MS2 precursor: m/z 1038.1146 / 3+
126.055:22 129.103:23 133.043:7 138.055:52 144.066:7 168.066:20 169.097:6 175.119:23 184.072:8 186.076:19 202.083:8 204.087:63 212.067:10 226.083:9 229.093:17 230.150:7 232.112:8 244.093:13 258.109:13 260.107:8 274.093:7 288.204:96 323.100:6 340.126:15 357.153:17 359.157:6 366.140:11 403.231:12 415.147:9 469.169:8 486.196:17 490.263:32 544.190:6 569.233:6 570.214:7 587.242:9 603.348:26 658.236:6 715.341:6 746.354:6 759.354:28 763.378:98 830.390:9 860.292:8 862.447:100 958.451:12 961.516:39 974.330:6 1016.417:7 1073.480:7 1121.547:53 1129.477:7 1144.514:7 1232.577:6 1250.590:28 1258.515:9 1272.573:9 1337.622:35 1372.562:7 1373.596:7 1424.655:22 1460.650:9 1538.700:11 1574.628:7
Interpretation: NNQETKPSDDENSDNSSEC(+57.02)VVC(+57.02)LSDLR, 99%
Precursor error: +7.3 ppm
Species: Mus musculus
Residues the ladder does not order: P7-D10, S13-D14
Annotation:
| m/z | ion |
|---|---|
| 133.043 | imm(C(cam)) |
| 175.119 | y1+ |
| 184.072 | internal NS-H2O |
| 202.083 | internal NS |
| 212.067 | b2-NH3+ |
| 226.083 | internal EN-H2O |
| 229.093 | b2+ |
| 230.150 | internal TK |
| 232.112 | internal C(+57.02)V-CO |
| 244.093 | internal EN |
| 258.109 | internal QE |
| 260.107 | internal C(+57.02)V |
| 288.204 | y2+ |
| 340.126 | b3-NH3+ |
| 357.153 | b3+ |
| 359.157 | internal QET |
| 403.231 | y3+ |
| 415.147 | internal PSDD |
| 469.169 | b4-NH3+ |
| 486.196 | b4+ |
| 490.263 | y4+ |
| 544.190 | internal PSDDE |
| 569.233 | b5-H2O+ |
| 570.214 | b5-NH3+ |
| 587.242 | b5+ |
| 603.348 | y5+ |
| 658.236 | internal PSDDEN |
| 715.341 | b6+ |
| 746.354 | y6-NH3+ |
| 763.378 | y6+ |
| 862.447 | y7+ |
| 961.516 | y8+ |
| 1121.547 | y9+ |
| 1129.477 | b10+ |
| 1232.577 | y10-H2O+ |
| 1250.590 | y10+ |
| 1258.515 | b11+ |
| 1337.622 | y11+ |
| 1372.562 | b12+ |
| 1424.655 | y12+ |
| 1538.700 | y13+ |
| 1574.628 | b14+ |

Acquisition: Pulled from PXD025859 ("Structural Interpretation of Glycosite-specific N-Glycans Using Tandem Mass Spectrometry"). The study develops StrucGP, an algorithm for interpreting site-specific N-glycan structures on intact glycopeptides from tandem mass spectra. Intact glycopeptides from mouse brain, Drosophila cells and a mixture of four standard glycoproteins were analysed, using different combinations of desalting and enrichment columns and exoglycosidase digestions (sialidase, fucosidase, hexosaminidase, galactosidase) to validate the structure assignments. The digest was prepared with trypsin. How were the spectra acquired? On Orbitrap Fusion Lumos, using HCD.